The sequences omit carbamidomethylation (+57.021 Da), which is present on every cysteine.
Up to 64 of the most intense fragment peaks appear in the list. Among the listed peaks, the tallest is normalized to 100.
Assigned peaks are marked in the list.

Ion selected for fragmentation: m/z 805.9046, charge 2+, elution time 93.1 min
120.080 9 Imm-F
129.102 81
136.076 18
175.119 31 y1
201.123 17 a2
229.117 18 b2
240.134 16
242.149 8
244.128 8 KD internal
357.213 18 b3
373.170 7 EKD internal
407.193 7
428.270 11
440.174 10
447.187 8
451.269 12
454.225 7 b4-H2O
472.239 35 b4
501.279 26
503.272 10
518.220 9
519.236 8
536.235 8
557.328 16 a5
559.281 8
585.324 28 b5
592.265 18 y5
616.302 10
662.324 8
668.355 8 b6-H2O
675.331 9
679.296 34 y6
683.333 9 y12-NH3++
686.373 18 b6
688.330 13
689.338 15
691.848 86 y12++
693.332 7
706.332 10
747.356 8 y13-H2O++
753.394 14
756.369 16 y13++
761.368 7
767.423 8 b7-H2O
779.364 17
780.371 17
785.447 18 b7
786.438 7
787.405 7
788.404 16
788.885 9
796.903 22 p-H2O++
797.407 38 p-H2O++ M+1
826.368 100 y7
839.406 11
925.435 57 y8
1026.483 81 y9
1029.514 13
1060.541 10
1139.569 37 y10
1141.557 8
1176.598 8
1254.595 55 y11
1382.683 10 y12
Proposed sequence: VEKDLTVFSSNSER, 99%
Bonds covered: 10 of 13; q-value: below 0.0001; Residues whose order the peaks leave open: S10-E13

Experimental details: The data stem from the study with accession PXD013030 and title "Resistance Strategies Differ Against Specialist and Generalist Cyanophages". The sample: organism: Synechococcus; treatment: cyanophage infection. Digestion of the proteins employed trypsin. Run on Q Exactive, fragmented with HCD.